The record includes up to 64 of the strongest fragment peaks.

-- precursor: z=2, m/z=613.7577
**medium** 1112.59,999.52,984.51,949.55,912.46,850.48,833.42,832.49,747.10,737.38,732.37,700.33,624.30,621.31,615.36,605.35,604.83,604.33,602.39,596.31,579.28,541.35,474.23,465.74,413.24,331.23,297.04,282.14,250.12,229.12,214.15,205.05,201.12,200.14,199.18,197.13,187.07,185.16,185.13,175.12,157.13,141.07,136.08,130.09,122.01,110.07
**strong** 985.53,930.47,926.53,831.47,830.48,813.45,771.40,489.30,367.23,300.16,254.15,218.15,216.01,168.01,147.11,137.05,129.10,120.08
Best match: C(mmts)M(ox)PTFQFYK
Probability correct: 99%
Close rivals: none
Modifications: methylthio (MMTS) blocking on C1 and oxidation on M2; Elemental formula: C56H79N11O14S3; Theoretical neutral mass: 1225.4970 Da; Precursor error: +3.1 ppm; Intensity explained: 22%; Bonds covered: 4 of 8; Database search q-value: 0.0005; Precursor neutral mass: 1225.501 Da; Residues the ladder does not order: C1-M2, F5-Y8
Fragment assignments: 120.08 -> imm(F), 122.01 -> a1, 129.10 -> y1-H2O, 130.09 -> y1-NH3, 136.08 -> imm(Y), 147.11 -> y1, 297.04 -> b2, 465.74 -> y7^2+, 732.37 -> y5, 833.42 -> y6, 912.46 -> y7-H2O, 930.47 -> y7

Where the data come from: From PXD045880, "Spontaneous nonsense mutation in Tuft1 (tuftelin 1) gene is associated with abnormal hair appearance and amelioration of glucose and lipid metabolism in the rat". Sample species: Rattus norvegicus. Cleavage enzyme: trypsin. MS/MS on Orbitrap Exploris 480, fragmentation by HCD.